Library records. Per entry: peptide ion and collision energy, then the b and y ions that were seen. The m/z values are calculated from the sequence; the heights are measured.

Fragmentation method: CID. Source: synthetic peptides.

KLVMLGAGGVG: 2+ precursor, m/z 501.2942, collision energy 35
175.108 30 y2+
242.186 20 b2+
289.151 50 y4+
341.255 190 b3+
360.188 20 y5+
414.244 140 b9++
417.209 330 y6+
463.778 999 b10++
472.295 210 b4+
530.293 160 y7+
585.379 490 b5+
642.401 40 b6+
661.334 250 y8+
713.438 160 b7+
760.402 50 y9+
770.459 50 b8+
827.481 420 b9+

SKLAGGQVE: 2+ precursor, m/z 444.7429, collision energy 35
148.060 340 y1+
216.134 200 b2+
229.142 20 b5++
247.129 280 y2+
321.682 20 b7++
329.218 130 b3+
371.216 220 b8++
375.187 70 y3+
400.255 769 b4+
401.227 150 y8++
432.209 150 y4+
457.277 150 b5+
489.230 509 y5+
514.298 70 b6+
560.267 230 y6+
642.357 410 b7+
673.352 360 y7+
741.425 999 b8+

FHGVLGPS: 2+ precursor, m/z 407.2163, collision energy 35
203.103 583 y2+
260.124 541 y3+
285.135 125 b2+
342.156 42 b3+
354.695 999 b7++
373.208 500 y4+
441.224 541 b4+
529.298 42 y6+
554.309 958 b5+
611.330 874 b6+

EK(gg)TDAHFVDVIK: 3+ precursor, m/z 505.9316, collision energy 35
359.265 100 y3+
360.718 20 y6++
372.188 10 b2+
398.683 20 b6++
429.248 50 y7++
464.766 999 y8++
472.217 10 b7++
474.292 20 y4+
522.280 30 y9++
572.803 70 y10++
573.361 100 y5+
579.265 30 b9++
588.262 80 b4+
628.799 20 b10++
685.341 20 b11++
720.429 150 y6+

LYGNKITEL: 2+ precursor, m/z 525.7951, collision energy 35
261.145 50 y2+
277.155 260 b2+
334.176 20 b3+
362.192 90 y3+
395.727 10 b7++
448.219 30 b4+
460.248 210 b8++
469.253 70 y8++
475.276 50 y4+
576.314 60 b5+
603.371 30 y5+
689.398 170 b6+
717.414 40 y6+
774.436 999 y7+
790.446 220 b7+
919.488 230 b8+
937.499 80 y8+

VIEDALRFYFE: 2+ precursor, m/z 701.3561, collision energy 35
213.160 10 b2+
295.129 400 y2+
342.202 10 b3+
457.229 30 b4+
458.192 80 y3+
472.764 10 b8++
528.266 50 b5+
554.295 160 b9++
595.280 50 y9++
605.261 250 y4+
627.830 699 b10++
641.350 100 b6+
651.822 30 y10++
761.362 170 y5+
797.452 330 b7+
874.446 100 y6+
944.520 220 b8+
945.483 120 y7+
1060.510 50 y8+
1107.583 999 b9+
1189.552 130 y9+
1254.652 230 b10+